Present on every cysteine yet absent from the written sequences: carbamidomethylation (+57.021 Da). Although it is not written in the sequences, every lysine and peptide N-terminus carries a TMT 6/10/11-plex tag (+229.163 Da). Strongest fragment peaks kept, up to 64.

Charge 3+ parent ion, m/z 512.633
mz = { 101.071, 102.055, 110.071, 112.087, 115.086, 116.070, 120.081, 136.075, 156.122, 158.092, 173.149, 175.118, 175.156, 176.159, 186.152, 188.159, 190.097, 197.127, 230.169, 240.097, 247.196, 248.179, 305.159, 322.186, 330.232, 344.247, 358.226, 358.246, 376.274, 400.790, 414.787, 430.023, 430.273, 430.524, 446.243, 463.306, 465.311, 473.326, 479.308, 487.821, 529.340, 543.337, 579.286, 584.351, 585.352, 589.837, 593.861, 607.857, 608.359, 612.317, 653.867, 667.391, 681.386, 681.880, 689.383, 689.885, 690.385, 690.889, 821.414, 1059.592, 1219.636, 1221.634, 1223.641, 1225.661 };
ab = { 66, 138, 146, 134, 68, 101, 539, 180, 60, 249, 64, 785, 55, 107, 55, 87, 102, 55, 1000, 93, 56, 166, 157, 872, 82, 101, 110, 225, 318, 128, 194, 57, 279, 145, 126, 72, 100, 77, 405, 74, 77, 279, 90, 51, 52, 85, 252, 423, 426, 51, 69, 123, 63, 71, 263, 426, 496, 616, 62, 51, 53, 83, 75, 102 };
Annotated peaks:
y(1) +R 175.12
y(2) +F 322.19
y(4) +QE 579.29
y(6) +IE 821.41
y(7)^2 +K 589.84
b(1) +Q 358.23
b(2)^2 +K 358.25
b(3)^2 +I 414.79
b(4)^2 +E 479.31
b(5)^2 +Q 543.34
b(6)^2 +E 607.86
b(7)^2 +F 681.39
y(1)-17 158.09
y(2)-17 305.16
a(1) 330.23
imm Q 101.07
imm E 102.06
imm R-17 112.09
imm F 120.08
whole tag 230.17
b(6)^2 iso1 608.36
Call: QKIEQEFR, 0.99
Modified residues: only the fixed ones
Monoisotopic mass: 1534.8873 Da
Explained intensity: 52%
Bonds covered: 7 of 7
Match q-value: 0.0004
Protein's organism: Mus musculus

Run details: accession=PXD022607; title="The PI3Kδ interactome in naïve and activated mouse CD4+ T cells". Derived from Mus musculus. The sample: material: CD4+ T cell blasts; extract: streptavidin affinity purification; mixed: p110δ-AviTag vs control pull-down, unstimulated vs TCR-stimulated. The peptides result from digestion with trypsin. Fragment spectra were generated by HCD and measured on Q Exactive Plus.